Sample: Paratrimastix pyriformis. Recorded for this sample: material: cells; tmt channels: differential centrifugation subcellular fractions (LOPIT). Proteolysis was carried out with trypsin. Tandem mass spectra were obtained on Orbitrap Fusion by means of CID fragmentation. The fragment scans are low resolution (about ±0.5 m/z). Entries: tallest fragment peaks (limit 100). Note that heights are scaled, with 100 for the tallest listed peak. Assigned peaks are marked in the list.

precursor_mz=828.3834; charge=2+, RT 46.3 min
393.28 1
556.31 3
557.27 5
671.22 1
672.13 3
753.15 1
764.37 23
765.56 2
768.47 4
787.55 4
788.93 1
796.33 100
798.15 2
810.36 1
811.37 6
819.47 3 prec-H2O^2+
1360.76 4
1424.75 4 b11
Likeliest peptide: (tmt)-AAM(ox)EM(ox)NGTEIDGR, probability 60%